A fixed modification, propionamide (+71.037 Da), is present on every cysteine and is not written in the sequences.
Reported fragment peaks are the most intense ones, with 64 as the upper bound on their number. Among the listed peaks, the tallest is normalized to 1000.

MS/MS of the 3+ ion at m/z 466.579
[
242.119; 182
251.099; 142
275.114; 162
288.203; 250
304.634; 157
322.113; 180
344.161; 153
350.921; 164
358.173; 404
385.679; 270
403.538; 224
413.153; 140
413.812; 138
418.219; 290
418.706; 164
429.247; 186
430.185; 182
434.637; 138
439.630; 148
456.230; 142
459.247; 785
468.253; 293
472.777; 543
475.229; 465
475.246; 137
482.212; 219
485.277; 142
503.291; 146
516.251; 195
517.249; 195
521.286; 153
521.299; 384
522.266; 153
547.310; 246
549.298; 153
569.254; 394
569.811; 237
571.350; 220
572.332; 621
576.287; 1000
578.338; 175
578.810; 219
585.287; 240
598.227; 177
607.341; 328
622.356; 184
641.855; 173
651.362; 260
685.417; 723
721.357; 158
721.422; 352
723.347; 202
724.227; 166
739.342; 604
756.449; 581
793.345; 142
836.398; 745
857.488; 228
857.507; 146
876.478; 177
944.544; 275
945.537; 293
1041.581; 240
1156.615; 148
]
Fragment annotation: 459.247 y3 +HFR; 572.332 y4 +L; 685.417 y5 +I; 756.449 y6 +A; 857.507 y7 +T; 429.247 y7^2+; 944.544 y8 +S; 472.777 y8^2+; 1041.581 y9 +P; 521.299 y9^2+; 1156.615 y10 +D; 578.810 y10^2+; 569.811 y10-H2O^2+
Top candidate: SGPDPSTAILHFR (firm, 99%)
Mods: none
Share of listed intensity explained: 29%
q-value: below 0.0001

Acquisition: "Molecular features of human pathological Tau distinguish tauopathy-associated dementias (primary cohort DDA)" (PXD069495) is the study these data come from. The sample was obtained from Homo sapiens. The peptides result from digestion with trypsin. The peptides were measured on timsTOF Pro.